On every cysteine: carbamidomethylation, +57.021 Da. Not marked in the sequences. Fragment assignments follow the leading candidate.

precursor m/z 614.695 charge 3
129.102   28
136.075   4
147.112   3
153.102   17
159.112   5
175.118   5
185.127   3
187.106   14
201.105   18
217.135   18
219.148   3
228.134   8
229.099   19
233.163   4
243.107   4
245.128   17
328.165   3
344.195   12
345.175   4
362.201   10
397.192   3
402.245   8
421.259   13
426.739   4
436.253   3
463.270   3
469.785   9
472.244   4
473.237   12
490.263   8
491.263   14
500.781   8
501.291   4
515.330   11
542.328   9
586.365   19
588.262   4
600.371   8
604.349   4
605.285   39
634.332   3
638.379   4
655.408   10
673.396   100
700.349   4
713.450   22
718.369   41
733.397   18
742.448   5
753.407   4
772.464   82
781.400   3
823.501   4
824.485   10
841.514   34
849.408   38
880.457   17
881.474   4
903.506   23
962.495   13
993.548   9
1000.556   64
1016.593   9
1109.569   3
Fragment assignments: 175.118: y1+ | 402.245: y3+ | 515.330: y4+ | 586.365: y5+ | 673.396: y6+ | 772.464: y7+ | 903.506: y8+ | 1000.556: y9+ | 500.781: y9++ | 187.106: b2+ | 600.371: b6+ | 713.450: b7+ | 841.514: b8+ | 421.259: b8++ | 469.785: b9++ | 823.501: b8-H2O+ | 824.485: b8-NH3+ | 159.112: a2+ | 185.127: AL internal | 201.105: PM-CO internal | 228.134: LN internal | 229.099: PM internal
Shortlist:
- VSLKTALQPMVSALNIR via the M+1 peak | high
Modified residues: none
Molecular formula: C81H145N23O23S
Bond coverage: 11 of 16
Taxon: Homo sapiens
Measured neutral mass: 1841.063 Da (M+1 peak)
Residues whose order the peaks leave open: V1-S2, L3-A6, N15-I16

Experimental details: Taxon: Homo sapiens. Sample details: material: urine; method: MStern blot, Q Exactive, 75 min gradient, DDA. The protease used was trypsin. Fragmentation was done with HCD.